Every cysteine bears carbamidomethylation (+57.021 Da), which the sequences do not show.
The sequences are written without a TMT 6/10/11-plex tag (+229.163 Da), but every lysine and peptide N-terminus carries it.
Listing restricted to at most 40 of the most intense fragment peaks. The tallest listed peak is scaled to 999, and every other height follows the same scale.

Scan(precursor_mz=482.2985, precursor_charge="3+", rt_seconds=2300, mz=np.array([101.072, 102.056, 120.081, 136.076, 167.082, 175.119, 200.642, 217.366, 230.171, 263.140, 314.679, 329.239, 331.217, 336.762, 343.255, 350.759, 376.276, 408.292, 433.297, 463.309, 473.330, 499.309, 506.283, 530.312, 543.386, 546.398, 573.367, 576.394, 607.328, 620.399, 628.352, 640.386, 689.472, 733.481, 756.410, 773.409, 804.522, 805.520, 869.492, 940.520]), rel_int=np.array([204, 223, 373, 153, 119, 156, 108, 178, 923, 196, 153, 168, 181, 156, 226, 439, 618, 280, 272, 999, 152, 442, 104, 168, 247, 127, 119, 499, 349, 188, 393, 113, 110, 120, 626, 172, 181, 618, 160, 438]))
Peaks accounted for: [(376.276, "y1"), (463.309, "y2"), (576.394, "y3"), (689.472, "y4"), (331.217, "b1"), (499.309, "b3"), (628.352, "b4"), (756.410, "b5"), (869.492, "b6"), (101.072, "immonium Q"), (102.056, "immonium E"), (230.171, "cleaved tag")]
Likeliest peptide: TPAEQLLSK (0.99)
Calculated mass: 1443.8703 Da
Precursor error: +2.3 ppm
Explained intensity: 47%
Backbone bonds with an ion: 7 of 8
Measured neutral mass: 1443.874 Da

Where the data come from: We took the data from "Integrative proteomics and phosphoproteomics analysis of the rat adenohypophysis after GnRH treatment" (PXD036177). The sample was taken from Rattus norvegicus. Experimental condition: material: adenohypophysis; multiplexed conditions: negative control and GnRH (gonadorelin) treated. Peptides were produced with trypsin as the protease. Instrument used: Q Exactive HF. Fragmentation used: HCD.